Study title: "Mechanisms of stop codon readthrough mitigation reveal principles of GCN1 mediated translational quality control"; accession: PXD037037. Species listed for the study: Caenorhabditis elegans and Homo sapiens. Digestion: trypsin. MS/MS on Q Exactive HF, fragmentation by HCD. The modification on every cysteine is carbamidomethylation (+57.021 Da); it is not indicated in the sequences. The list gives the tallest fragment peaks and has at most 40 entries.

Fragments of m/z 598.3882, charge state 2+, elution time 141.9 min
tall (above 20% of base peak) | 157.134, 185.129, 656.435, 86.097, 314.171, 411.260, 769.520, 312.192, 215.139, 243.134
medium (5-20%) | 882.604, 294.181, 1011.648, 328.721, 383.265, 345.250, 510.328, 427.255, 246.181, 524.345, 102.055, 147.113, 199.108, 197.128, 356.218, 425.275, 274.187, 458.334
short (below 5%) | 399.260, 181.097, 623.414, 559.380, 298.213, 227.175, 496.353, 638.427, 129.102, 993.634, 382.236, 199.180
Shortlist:
1) ALEILPTLVVK 99%
Mods: none; Chemical formula: C57H102N12O15; Calculated mass: 1194.7588 Da; Mass error: +2.6 ppm; Bonds covered: 9 of 10; From protein: T-complex protein 1 subunit theta (cct-8, Q9N358); Precursor neutral mass: 1194.762 Da
Fragment assignments:
imm L/I 86.10
imm E 102.06
y1-18 129.10
y1 147.11
a2 157.13
internal PT-18 181.10
b2 185.13
internal TL-18 197.13
internal PT 199.11
internal IL-28 199.18
internal TL 215.14
internal IL 227.18
internal LE 243.13
y2 246.18
internal LPT-18 294.18
internal LPT 312.19
b3 314.17
y6^2 328.72
y3 345.25
internal LEI 356.22
a4 399.26
internal PTLV 411.26
internal ILPT 425.28
b4 427.26
y4 458.33
internal PTLVV 510.33
y5 559.38
y6-18 638.43
y6 656.44
y7 769.52
y8 882.60
y9-18 993.63
y9 1011.65